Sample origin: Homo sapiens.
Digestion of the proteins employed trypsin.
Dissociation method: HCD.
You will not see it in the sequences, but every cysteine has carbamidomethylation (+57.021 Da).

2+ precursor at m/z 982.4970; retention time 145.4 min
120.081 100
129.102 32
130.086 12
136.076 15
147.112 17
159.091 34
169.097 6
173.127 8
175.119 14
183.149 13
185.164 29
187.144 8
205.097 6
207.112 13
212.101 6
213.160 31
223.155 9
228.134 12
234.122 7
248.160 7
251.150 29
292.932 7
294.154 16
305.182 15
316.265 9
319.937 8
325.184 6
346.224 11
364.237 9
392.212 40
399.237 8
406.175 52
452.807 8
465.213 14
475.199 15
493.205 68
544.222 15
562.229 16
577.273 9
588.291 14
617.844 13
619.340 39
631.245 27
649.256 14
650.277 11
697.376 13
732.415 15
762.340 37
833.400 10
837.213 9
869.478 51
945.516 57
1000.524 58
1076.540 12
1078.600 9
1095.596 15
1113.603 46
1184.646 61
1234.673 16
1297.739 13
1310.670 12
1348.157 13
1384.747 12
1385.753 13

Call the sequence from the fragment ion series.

Precursor at m/z 982.4970 and 2+, hence neutral mass 1962.979 Da.

The y series goes from the C-terminus, and its starting value is water plus a proton (19.018):
y1 147.112: +128.094 = K
y2 248.160: +101.048 = T
y3 305.182: +57.022 = G
y4 392.212: +87.030 = S
y6 619.340: +227.128 = tentatively A + R, or L/I + N, or Q + V, order unknown
y7 732.415: +113.075 = L/I
y8 869.478: +137.063 = H
y9 1000.524: +131.046 = M
y10 1113.603: +113.079 = L/I
y11 1184.646: +71.043 = A
y12 1297.739: +113.093 = L/I
From the end of the y ladder to the whole peptide (MH+): 666.25 = a gap of unknown composition

Take a proton (1.007) as the start and read the b series from the N-terminus:
b? 406.175: +405.168 = a gap of unknown composition
b? 493.205: +87.030 = S

The complement of y 1297.739 lies 174.05 from b 493.205: possibly S + S

So far the sequence reads <405.168>S<174.05>LALMHL<227.128>SGTK, with masses in place of the unread parts. I and L are not distinguished.

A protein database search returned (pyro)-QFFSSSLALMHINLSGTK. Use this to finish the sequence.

(pyro)-QFF weighs 405.169, for the gap of 405.168.
SS weighs 174.064, for the gap of 174.05.
NL weighs 227.127, for the gap of 227.128.
The peptide's calculated mass is 1962.987 Da.

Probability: 99%
Annotated peaks: immonium F (120.081), b4 (493.205), y11 (1184.646), y9 (1000.524), b3 (406.175), y8 (869.478), y10 (1113.603), y4 (392.212), y6 (619.340), b7-H2O (762.340), y1-H2O (129.102), internal HI (251.150), y1 (147.112), b5-H2O (562.229), y10-H2O (1095.596), y7 (732.415), y3 (305.182), b4-H2O (475.199), b6-H2O (649.256), a4 (465.213), y13 iso1 (1385.753), y12 (1297.739), y13 (1384.747), y1-NH3 (130.086), internal IN (228.134), internal HI-CO (223.155), y2 (248.160)